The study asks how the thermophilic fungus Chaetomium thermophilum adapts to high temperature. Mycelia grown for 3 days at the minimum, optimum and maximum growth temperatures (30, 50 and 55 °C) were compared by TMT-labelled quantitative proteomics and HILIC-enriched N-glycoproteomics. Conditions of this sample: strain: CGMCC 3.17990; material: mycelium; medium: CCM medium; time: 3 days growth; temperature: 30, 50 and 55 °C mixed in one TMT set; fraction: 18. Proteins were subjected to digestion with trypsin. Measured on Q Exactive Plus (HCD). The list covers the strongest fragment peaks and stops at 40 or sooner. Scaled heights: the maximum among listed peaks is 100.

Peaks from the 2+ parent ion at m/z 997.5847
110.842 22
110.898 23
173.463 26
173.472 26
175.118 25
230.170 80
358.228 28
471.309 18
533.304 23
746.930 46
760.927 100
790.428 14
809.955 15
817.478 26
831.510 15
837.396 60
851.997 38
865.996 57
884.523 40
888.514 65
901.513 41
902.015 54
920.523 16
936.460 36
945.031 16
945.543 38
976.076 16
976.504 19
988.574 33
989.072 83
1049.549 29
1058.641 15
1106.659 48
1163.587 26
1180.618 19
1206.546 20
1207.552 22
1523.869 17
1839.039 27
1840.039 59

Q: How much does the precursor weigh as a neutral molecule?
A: A neutral mass of 1993.155 Da follows from (m/z − 1.00728) × 2.

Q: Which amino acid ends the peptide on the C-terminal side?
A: Arginine, i.e. R.

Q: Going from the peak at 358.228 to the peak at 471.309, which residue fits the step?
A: They sit 113.081 apart, and that matches leucine or isoleucine (L/I) (residue mass 113.084).

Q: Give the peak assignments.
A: 175.118 -> y1, 230.170 -> whole tag, 358.228 -> b1, 471.309 -> b2, 533.304 -> y5, 817.478 -> b10 2+, 888.514 -> y8, 901.513 -> b12-H2O 2+, 902.015 -> b12-NH3 2+, 988.574 -> parent-H2O 2+, 989.072 -> parent-NH3 2+, 1106.659 -> b5, 1523.869 -> y11

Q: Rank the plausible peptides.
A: [TMT6plex]-QIYK[TMT6plex]DIIETAVSR, very high, 99%